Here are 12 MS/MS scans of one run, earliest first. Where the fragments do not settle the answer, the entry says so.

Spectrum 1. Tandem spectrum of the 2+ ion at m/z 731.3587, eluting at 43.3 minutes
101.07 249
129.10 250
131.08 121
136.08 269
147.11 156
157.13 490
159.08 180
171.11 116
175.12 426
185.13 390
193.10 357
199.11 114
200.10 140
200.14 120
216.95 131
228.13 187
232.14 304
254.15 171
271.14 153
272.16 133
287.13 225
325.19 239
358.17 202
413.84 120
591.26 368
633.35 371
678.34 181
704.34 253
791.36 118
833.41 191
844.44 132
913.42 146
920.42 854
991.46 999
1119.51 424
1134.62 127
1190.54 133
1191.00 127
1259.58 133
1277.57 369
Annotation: y1 +R (175.12) | y5 (591.26) | y6 +I (704.34) | y7 +Q[Deamidated] (833.41) | y8 +S (920.42) | y9 +A (991.46) | y10 +Q (1119.51) | y11 +A (1190.54) | y12 +S (1277.57) | b2 +AI (185.13) | b3 +S (272.16) | y12-H2O (1259.58) | b3-H2O (254.15) | b4-H2O (325.19) | a2 (157.13) | int(SA-CO) (131.08) | int(SA) (159.08) | int(AQ) (200.10) | int(AQA) (271.14) | int(SAQ) (287.13) | int(SAQA) (358.17) | immonium Q (101.07)
Suggested sequence: AISAQASQ[Deamidated]IC[Carbamidomethyl]QGAR, very high
PTMs: deamidation on Q8 and carbamidomethylation on C10; Chemical formula: C58H100N20O22S

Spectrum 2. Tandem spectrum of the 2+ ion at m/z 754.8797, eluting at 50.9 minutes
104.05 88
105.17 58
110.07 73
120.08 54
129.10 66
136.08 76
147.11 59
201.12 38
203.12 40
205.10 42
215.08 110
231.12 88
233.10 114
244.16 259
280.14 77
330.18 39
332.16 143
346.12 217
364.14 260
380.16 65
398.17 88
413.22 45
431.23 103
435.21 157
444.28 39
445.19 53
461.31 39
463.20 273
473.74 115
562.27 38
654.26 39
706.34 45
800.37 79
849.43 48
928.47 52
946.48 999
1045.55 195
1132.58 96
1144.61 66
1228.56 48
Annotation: y1 +K (147.11) | y4 +SVK (461.31) | y8 (849.43) | y9 +P (946.48) | y9^2 (473.74) | y10 +V (1045.55) | y11 +V (1144.61) | b2 +MT (233.10) | b3 +M (364.14) | b4 +V (463.20) | b5 +V (562.27) | y1-H2O (129.10) | y4-NH3 (444.28) | y9-H2O (928.47) | b2-H2O (215.08) | b3-H2O (346.12) | b4-H2O (445.19) | a2 (205.10) | a4 (435.21) | int(MV-CO) (203.12) | int(MV) (231.12) | int(MVV) (330.18) | int(TMV) (332.16) | int(TMVV) (431.23) | immonium M (104.05)
Suggested sequence: MTMVVPGTDDSVKK selected as M+1, very high
PTMs: none; Chemical formula: C63H110N16O22S2

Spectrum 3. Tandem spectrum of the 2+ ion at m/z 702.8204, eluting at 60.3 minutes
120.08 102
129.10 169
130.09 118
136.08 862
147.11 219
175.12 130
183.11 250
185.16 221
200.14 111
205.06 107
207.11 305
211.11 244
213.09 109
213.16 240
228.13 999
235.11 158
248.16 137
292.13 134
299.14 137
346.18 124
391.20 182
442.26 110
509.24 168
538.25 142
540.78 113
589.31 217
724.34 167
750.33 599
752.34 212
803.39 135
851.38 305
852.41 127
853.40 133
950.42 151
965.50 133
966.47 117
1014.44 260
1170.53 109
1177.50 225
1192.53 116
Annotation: y1 +K (147.11) | y6 (724.34) | y8 +LQ[Deamidated] (966.47) | y10 +GM[Oxidation] (1170.53) | b2 +YA (235.11) | b3 +G (292.13) | y1-H2O (129.10) | y1-NH3 (130.09) | a2 (207.11) | immonium Y (136.08)
Suggested sequence: YAGM[Oxidation]LQ[Deamidated]YDGELK, high
PTMs: oxidation on M4 and deamidation on Q6; Chemical formula: C62H93N13O22S

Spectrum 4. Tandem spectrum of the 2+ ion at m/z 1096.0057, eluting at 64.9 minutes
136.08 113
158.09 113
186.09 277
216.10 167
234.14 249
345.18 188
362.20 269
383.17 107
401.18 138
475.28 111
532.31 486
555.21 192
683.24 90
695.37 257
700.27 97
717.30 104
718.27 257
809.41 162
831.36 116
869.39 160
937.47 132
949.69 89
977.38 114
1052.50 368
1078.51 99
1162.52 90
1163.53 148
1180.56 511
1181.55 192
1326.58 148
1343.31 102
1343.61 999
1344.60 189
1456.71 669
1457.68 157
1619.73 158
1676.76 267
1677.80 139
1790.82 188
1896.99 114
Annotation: y2 +SK (234.14) | y3 +Q (362.20) | y4 +L (475.28) | y5 +G (532.31) | y6 +Y (695.37) | y7 +N (809.41) | y8 +Q (937.47) | y9 +D (1052.50) | y10 +Q (1180.56) | y11 +Y (1343.61) | y12 +L (1456.71) | y14 +GY (1676.76) | y15 +N (1790.82) | b2 +NA (186.09) | b4 +NT (401.18) | y3-NH3 (345.18) | y10-NH3 (1163.53) | y11-NH3 (1326.58) | b4-H2O (383.17) | b6-NH3 (555.21) | b7-H2O (717.30) | b7-NH3 (718.27) | b8-NH3 (831.36) | a2 (158.09) | int(NT) (216.10) | immonium Y (136.08)
Suggested sequence: NANTNGYLYQDQNYGLQSK, very high
PTMs: none; Chemical formula: C94H139N27O34; From protein: Ricin B lectin domain-containing protein (AXG93_2646s1090, A0A176W4Q4)

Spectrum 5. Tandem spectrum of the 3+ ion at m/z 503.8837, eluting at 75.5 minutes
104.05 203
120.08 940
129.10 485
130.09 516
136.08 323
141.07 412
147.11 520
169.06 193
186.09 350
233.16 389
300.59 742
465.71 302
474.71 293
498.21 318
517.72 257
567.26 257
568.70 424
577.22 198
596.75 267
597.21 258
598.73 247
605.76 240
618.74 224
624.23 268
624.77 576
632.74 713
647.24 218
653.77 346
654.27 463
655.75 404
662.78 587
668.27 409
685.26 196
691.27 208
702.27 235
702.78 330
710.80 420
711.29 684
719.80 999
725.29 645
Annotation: y1 +K (147.11) | y9^2 (605.76) | y10^2 +N (662.78) | y11^2 +N (719.80) | b2 +AN (186.09) | y1-H2O (129.10) | y1-NH3 (130.09) | y9-H2O^2 (596.75) | y10-H2O^2 (653.77) | y10-NH3^2 (654.27) | y11-H2O^2 (710.80) | y11-NH3^2 (711.29) | b2-NH3 (169.06) | parent-NH3^3 (498.21) | immonium M (104.05) | immonium F (120.08) | immonium Y (136.08)
Suggested sequence: ANNFDLMYEQVK + a calcium ion in place of two protons (+37.947 Da) (site open), low

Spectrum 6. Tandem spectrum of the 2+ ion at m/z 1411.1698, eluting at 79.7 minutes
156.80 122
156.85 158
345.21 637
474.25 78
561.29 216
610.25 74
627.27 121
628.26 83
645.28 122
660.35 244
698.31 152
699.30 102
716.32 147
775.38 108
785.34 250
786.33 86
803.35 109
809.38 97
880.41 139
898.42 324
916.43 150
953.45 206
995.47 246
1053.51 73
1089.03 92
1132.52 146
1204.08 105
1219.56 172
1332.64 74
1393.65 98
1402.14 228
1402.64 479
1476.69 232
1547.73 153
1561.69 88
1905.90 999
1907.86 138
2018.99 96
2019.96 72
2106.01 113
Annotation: y3 +PTK (345.21) | y4 +E (474.25) | y5 +S (561.29) | y6 +V (660.35) | y7 +D (775.38) | y9 +GY (995.47) | y10 +H (1132.52) | y11 +S (1219.56) | y12 +L (1332.64) | y14 +GS (1476.69) | y15 +A (1547.73) | y18 +PNF (1905.90) | y18^2 (953.45) | y19 +L (2018.99) | y20 +S (2106.01) | y20^2 (1053.51) | y21^2 +A (1089.03) | y23^2 +TE (1204.08) | b7 (645.28) | b8 +A (716.32) | b9 +S (803.35) | b10 +L (916.43) | b7-H2O (627.27) | b7-NH3 (628.26) | b8-H2O (698.31) | b8-NH3 (699.30) | b9-H2O (785.34) | b10-H2O (898.42)
Suggested sequence: ATNGATEASLPNFAGSLSHGYDVSEPTK, very high
PTMs: none; Chemical formula: C121H185N33O45; From protein: carbonic anhydrase (AXG93_1865s1160, A0A176WG83); Termini: one end was not made by the enzyme

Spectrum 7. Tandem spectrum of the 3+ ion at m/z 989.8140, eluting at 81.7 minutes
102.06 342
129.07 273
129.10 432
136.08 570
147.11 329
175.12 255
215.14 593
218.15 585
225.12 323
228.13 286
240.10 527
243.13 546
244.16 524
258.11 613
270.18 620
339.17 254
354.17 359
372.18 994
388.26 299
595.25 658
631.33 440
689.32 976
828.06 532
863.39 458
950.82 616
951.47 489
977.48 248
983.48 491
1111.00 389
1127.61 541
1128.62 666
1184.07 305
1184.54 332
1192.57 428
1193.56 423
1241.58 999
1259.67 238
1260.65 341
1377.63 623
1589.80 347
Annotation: y1 +K (147.11) | y2 +A (218.15) | y4 +AV (388.26) | y8 (863.39) | b3 +GVL (270.18) | a2 (129.10) | immonium E (102.06) | immonium Y (136.08)
Suggested sequence: GVLINAGQANAATGDAGYQDTLDC[Carbamidomethyl]AEAVAK selected as M+3, low

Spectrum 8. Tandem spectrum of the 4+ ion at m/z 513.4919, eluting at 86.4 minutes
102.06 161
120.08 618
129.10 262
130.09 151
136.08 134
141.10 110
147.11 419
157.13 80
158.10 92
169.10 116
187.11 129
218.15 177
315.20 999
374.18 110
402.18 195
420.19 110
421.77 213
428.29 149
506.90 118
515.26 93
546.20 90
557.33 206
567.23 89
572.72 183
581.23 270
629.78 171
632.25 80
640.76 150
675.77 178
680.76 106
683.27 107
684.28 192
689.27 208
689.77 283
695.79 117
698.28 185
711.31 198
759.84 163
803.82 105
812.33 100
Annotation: y1 +K (147.11) | y2 +A (218.15) | y3 +P (315.20) | y3^2 (158.10) | y4 +I (428.29) | y5 +E (557.33) | y12^2 (629.78) | y13^2 +Y (711.31) | y14^2 +P (759.84) | b4 (420.19) | y1-H2O (129.10) | y1-NH3 (130.09) | b4-H2O (402.18) | b5-H2O (515.26) | int(PA-CO) (141.10) | int(PA) (169.10) | int(SV) (187.11) | immonium E (102.06) | immonium F (120.08) | immonium Y (136.08)
Suggested sequence: QSGFIPYSGEGFSVEIPAK, carrying a calcium ion in place of two protons (+37.947 Da) at an undetermined site, high
From protein: 23 kDa subunit of oxygen evolving system of photosystem II (AXG93_3817s1310, A0A176W0G6)

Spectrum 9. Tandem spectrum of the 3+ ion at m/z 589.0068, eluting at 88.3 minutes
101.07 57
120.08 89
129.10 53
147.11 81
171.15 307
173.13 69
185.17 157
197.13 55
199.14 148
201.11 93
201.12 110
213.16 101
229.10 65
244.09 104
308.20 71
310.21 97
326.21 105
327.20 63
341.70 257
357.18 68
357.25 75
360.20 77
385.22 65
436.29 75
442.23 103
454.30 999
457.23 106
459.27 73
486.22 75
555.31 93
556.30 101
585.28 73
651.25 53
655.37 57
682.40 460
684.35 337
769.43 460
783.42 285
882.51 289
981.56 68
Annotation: y1 +K (147.11) | y3 +PL (357.25) | y4 +P (454.30) | y6 +PM (682.40) | y6^2 (341.70) | y7 +S (769.43) | y7^2 (385.22) | b2 +VV (199.14) | b3 +Q (327.20) | b4 +D (442.23) | b5 +I (555.31) | b6 +E (684.35) | b7 +V (783.42) | y1-H2O (129.10) | y4-H2O (436.29) | a2 (171.15) | parent^2 (882.51) | int(LS-CO) (173.13) | int(VL-CO) (185.17) | int(PM-CO) (201.11) | int(LS) (201.12) | int(VL) (213.16) | int(PM) (229.10) | int(QD) (244.09) | int(PPL) (308.20) | int(QDI) (357.18) | int(DIEV) (457.23) | int(QDIE) (486.22) | immonium Q (101.07)
Suggested sequence: VVQDIEVVLSPMPPLK selected as M+1, very high
PTMs: none; Chemical formula: C81H138N18O23S; From protein: SEC7 domain-containing protein (AXG93_2637s1050, A0A176VEI4)

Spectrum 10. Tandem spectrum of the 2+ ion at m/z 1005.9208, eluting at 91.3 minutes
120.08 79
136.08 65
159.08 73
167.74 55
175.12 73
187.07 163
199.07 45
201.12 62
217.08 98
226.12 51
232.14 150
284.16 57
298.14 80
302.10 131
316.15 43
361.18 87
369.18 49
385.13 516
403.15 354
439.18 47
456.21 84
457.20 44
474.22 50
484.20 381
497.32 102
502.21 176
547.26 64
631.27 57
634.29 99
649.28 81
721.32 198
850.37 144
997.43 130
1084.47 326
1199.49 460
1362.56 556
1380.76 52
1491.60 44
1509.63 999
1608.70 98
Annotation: y1 +R (175.12) | y2 +G (232.14) | y3 +E (361.18) | y4 +W (547.26) | y5 +S (634.29) | y6 +S (721.32) | y7 +E (850.37) | y8 +F (997.43) | y9 +S (1084.47) | y10 +D (1199.49) | y11 +Y (1362.56) | y12 +F (1509.63) | y13 +V (1608.70) | b2 +DA (187.07) | b3 +D (302.10) | b4 +T (403.15) | b5 +V (502.21) | b6 +F (649.28) | b4-H2O (385.13) | b5-H2O (484.20) | b6-H2O (631.27) | a2 (159.08) | a5 (474.22) | int(DT-H2O) (199.07) | int(TV) (201.12) | int(DT) (217.08) | int(DTV-H2O) (298.14) | int(DTV) (316.15) | immonium F (120.08) | immonium Y (136.08)
Suggested sequence: DADTVFYDSFESSWEGR, very high
PTMs: none; Chemical formula: C89H119N21O33; Termini: one end was not made by the enzyme

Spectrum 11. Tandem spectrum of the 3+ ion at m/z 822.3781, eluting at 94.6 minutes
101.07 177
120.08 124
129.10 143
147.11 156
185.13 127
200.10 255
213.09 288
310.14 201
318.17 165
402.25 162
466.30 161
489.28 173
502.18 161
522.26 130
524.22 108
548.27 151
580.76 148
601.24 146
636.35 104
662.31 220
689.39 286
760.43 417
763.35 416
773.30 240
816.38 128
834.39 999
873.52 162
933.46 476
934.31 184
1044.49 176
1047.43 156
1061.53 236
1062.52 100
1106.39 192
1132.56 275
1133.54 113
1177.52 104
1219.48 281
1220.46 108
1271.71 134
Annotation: y1 +K (147.11) | y3 +GN (318.17) | y5 +TE (548.27) | y6 +N (662.31) | y7 +T (763.35) | y8 +A (834.39) | y9 +V (933.46) | y10 +Q (1061.53) | y11 +A (1132.56) | b8 (773.30) | b11 +MSD (1106.39) | b12 +I (1219.48) | y1-H2O (129.10) | y10-NH3 (1044.49) | y10-H2O^2 (522.26) | int(LA) (185.13) | int(AQ) (200.10) | int(DP) (213.09) | int(PDSSD) (502.18) | immonium Q (101.07)
Suggested sequence: GDPDSSDVMSDILAQVATNTEGNK selected as M+1, very high
PTMs: none; Chemical formula: C99H162N28O43S; From protein: AP-1 complex subunit gamma (AXG93_684s1310, A0A176W8X5)

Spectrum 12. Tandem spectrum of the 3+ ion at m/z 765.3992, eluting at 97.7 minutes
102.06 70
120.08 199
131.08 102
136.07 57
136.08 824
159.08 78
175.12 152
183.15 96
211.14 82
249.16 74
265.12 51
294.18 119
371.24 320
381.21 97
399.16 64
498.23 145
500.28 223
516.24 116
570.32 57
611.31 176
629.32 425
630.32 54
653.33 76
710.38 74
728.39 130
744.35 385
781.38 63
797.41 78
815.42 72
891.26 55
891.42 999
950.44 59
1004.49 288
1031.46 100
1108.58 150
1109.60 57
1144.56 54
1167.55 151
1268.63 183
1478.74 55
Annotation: y1 +R (175.12) | y3 +PV (371.24) | y4 +E (500.28) | y6 +DE (744.35) | y7 +F (891.42) | y8 +I (1004.49) | y9 +Y (1167.55) | y10 +T (1268.63) | y12 +PL (1478.74) | b2 +SA (159.08) | b7 (516.24) | b8 +L (629.32) | b9 +V (728.39) | b10 +S (815.42) | b6-H2O (399.16) | b7-H2O (498.23) | b8-H2O (611.31) | b9-H2O (710.38) | b10-H2O (797.41) | a2 (131.08) | int(PL-CO) (183.15) | int(PL) (211.14) | int(TY) (265.12) | immonium E (102.06) | immonium F (120.08) | immonium Y (136.08)
Suggested sequence: SAGGSGVLVSPLTYIFDEEPVR selected as M+1, very high
PTMs: none; Chemical formula: C103H161N25O34

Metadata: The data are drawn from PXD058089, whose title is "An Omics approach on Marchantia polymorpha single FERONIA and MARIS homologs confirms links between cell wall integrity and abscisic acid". The material is from Marchantia polymorpha. Conditions of this sample: run type: fraction series; material: thallus with rhizoids; pooled conditions: Tak-1, Tak-2, Mpfer-1, Mpmri-1; extract: strong cation exchange fractionation; fraction: SCX fraction 5. Proteins were subjected to digestion with trypsin. Fragment spectra were generated by HCD and measured on Q Exactive Plus.